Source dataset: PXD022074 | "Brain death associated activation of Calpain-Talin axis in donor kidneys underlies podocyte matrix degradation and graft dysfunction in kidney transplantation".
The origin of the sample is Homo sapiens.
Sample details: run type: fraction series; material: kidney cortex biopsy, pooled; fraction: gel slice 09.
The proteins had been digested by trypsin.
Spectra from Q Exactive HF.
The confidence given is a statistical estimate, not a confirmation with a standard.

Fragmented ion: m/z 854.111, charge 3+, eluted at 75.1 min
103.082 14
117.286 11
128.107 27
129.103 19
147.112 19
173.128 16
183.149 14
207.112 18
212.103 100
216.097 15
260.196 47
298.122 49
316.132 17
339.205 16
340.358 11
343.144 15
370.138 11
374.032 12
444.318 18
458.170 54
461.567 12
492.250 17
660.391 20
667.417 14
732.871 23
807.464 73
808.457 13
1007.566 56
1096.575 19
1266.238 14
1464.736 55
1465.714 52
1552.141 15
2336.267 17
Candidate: [+42.0106]-LC[+57.0215]NKPIQSLPNMDSIFSEALLK
Confidence in the match: 0.35
Close rivals: none of these (0.65)
Peak labels:
103.082 14 unassigned
117.286 11 unassigned
128.107 27 a1
129.103 19 y1-H2O
147.112 19 y1
173.128 16 unassigned
183.149 14 unassigned
207.112 18 unassigned
212.103 100 internal PN
216.097 15 internal QS
260.196 47 y2
298.122 49 b2-H2O
316.132 17 b2
339.205 16 unassigned
340.358 11 unassigned
343.144 15 internal PNM
370.138 11 unassigned
374.032 12 unassigned
444.318 18 y4
458.170 54 internal PNMD
461.567 12 unassigned
492.250 17 b8²⁺
660.391 20 y6
667.417 14 unassigned
732.871 23 y13²⁺
807.464 73 y7
808.457 13 unassigned
1007.566 56 y9
1096.575 19 b9
1266.238 14 unassigned
1464.736 55 y13
1465.714 52 unassigned
1552.141 15 unassigned
2336.267 17 unassigned